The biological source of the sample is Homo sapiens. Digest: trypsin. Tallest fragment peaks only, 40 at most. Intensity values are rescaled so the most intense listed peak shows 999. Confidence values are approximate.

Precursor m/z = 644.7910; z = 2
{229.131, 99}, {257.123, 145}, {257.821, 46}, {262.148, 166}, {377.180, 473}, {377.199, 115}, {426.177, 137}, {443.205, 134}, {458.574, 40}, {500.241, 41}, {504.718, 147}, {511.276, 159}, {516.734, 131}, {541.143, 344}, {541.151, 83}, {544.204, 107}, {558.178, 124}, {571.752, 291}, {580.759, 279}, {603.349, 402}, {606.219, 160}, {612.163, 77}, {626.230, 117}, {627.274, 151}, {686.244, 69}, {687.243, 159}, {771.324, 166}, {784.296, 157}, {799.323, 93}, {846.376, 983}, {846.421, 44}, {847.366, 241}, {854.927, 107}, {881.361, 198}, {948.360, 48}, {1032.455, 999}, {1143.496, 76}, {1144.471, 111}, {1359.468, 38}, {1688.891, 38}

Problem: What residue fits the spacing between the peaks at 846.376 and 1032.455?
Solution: The gap equals 186.079 and corresponds to tryptophan (W), which has a residue mass of 186.079.

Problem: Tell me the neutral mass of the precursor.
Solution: 1287.567 Da, found by subtracting 1.00728 from the m/z and multiplying the difference by 2.

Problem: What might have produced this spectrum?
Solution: GAQWY[Phospho]LIDSR
Confidence: 0.99

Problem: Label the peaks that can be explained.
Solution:
ion	m/z
a3	229.131
b3	257.123
y2	262.148
y3	377.180
b4-NH3	426.177
b4	443.205
y7²⁺	516.734
int. QWY[Phospho]	558.178
y8-H2O²⁺	571.752
y8²⁺	580.759
y5	603.349
b5	686.244
a6	771.324
b6	799.323
y6	846.376
y7	1032.455
y8-NH3	1143.496

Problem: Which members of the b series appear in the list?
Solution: b3, b4, b5 and b6.

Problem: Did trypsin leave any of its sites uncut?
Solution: Zero missed sites.